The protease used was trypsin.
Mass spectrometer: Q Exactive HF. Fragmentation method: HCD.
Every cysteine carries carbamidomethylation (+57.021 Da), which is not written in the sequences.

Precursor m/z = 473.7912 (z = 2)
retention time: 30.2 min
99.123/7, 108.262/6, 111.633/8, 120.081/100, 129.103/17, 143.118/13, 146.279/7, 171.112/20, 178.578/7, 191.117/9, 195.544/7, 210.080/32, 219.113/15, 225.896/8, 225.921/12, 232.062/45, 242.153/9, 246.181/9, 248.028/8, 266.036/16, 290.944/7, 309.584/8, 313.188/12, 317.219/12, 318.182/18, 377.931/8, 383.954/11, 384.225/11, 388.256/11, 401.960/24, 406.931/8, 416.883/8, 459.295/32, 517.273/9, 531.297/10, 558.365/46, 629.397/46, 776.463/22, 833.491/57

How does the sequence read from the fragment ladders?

The 2+ precursor at m/z 473.7912 corresponds to a neutral mass of 945.568 Da.

y series, C-terminal end first, starting from the mass of water plus a proton (19.018):
y2 246.181: +227.163 = perhaps K + V (order unknown)
y3 317.219: +71.038 = A
y4 388.256: +71.037 = A
y5 459.295: +71.039 = A
y6 558.365: +99.070 = V
y7 629.397: +71.032 = A
y8 776.463: +147.066 = F
y9 833.491: +57.028 = G
Beyond the last y ion, up to the whole peptide (MH+): 113.08 = L/I

For the b series, read from the N-terminus and start from a proton (1.007):
b2 171.112: +170.105 = perhaps A + V, or G + L/I (order unknown)
b3 318.182: +147.070 = F

What the steps support is LGFAVAAA[227.163]; they leave the rest open. Each L may be isoleucine.

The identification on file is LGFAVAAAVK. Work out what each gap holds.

- VK: calculated 227.163, observed 227.163
The peptide's calculated mass is 945.565 Da.

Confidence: almost certain, 99%
Fragment assignments: 120.081 (imm. F) | 129.103 (y1-H2O) | 143.118 (a2) | 171.112 (b2) | 191.117 (internal FA-CO) | 219.113 (internal FA) | 242.153 (internal AVA) | 246.181 (y2) | 313.188 (internal AVAA) | 317.219 (y3) | 318.182 (b3) | 388.256 (y4) | 459.295 (y5) | 558.365 (y6) | 629.397 (y7) | 776.463 (y8) | 833.491 (y9)